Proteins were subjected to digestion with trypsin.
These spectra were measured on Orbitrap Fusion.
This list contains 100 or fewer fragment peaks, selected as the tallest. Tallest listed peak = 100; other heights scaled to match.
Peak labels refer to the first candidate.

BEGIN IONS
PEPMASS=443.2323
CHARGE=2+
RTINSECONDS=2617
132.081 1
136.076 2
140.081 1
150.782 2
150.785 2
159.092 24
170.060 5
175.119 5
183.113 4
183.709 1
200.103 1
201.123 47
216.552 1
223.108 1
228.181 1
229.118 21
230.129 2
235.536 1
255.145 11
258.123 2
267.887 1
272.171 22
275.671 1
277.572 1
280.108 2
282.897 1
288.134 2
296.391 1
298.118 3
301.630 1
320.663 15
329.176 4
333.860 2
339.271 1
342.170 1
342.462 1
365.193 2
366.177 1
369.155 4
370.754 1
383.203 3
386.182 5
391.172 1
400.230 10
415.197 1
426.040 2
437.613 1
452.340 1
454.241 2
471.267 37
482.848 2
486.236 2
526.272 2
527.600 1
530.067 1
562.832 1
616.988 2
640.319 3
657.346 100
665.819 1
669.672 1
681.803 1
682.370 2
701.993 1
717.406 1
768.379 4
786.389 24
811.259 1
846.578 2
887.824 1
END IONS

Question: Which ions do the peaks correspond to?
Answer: 657.35 is y5, 201.12 is a2, 471.27 is y4, 159.09 is immonium W, 786.39 is y6, 272.17 is y2, 229.12 is b2, 320.66 is y5-NH3^2+, 255.15 is y2-NH3, 400.23 is y3, 386.18 is int WAQ, 175.12 is y1, 768.38 is y6-H2O, 329.18 is y5^2+, 640.32 is y5-NH3, 383.20 is y3-NH3, 258.12 is int WA, 230.13 is int WA-CO, 454.24 is y4-NH3, 486.24 is b4, 415.20 is b3, 200.10 is int AQ

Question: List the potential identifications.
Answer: VEWAQPR (confidence 99%)

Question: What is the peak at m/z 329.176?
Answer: Assignment for m/z 329.176: y5^2+, i.e. the last 5 residues (WAQPR), charge 2+.

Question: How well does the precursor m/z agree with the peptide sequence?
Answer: m/z (calc) = 443.2325; error = -0.5 ppm.